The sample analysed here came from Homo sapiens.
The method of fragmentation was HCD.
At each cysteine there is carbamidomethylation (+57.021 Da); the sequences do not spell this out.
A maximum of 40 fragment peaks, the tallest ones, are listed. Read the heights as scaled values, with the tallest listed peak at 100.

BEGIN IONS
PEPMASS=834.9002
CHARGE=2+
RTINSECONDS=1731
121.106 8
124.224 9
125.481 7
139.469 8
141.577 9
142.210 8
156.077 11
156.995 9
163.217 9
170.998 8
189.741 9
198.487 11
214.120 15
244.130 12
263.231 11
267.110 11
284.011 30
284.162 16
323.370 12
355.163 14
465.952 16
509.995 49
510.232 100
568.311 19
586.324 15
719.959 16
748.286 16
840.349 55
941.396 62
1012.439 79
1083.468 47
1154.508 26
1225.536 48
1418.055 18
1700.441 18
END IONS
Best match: VTTAAAAAATSQDPEQH
P(correct): 99%
Modified residues: none
Formula: C68H109N21O28
Calculated mass: 1667.7751 Da
Precursor error: +6.4 ppm
Protein match: COP9 signalosome complex subunit 7a (COPS7A, Q9UBW8)
Residues: 222-238
Species: Homo sapiens
Observed mass: 1667.786 Da
Order not fixed by the main ion series: V1-A5, S11-D13, P14-Q16
Annotated peaks: 156.08: y1, 214.12: internal-AAA, 244.13: internal-TAA, 267.11: y2-NH3, 284.16: b3-H2O, 355.16: internal-PEQ, 510.23: y4, 568.31: b7-H2O, 586.32: b7, 840.35: y7, 941.40: y8, 1012.44: y9, 1083.47: y10, 1154.51: y11, 1225.54: y12